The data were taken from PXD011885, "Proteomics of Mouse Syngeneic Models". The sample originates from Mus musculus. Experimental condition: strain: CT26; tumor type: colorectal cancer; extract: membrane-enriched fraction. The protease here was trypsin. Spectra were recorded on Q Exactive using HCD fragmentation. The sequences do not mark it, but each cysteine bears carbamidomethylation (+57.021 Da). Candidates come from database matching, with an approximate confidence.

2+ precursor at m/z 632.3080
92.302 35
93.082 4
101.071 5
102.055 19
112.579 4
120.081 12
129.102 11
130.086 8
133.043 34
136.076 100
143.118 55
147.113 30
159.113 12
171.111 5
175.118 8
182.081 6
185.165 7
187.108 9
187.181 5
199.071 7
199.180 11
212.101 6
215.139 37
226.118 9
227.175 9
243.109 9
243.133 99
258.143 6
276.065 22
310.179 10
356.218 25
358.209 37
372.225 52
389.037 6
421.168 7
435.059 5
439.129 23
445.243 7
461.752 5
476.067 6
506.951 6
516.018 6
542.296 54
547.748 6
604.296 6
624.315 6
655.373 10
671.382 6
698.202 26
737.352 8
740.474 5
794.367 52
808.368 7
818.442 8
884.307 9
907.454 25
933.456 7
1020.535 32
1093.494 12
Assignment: GICDYLPSPNK (firm, 99%)
PTMs: only the fixed ones
Mass error: +3.9 ppm
Cleavages seen: 8 of 10
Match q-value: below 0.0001
From protein: Ankyrin repeat and LEM domain-containing protein 2 (Ankle2, Q6P1H6)
Neutral mass: 1262.601 Da
Order not shown by the fragments: G1-I2, P9-N10
Interpreted peaks:
y1-H2O 129.10
y1-NH3 130.09
imm(C(cam)) 133.04
imm(Y) 136.08
a2 143.12
y1 147.11
b2 171.11
y3 358.21
internal CDY 439.13
y4 445.24
y5 542.30
y6 655.37
y7 818.44
y8 933.46
y9 1093.49
Apparently also in the isolation window: IELLGSYDPQK (2+), giving b2 243.13, b3 356.22, y3 372.23, y7 794.37, y8 907.45, y9 1020.54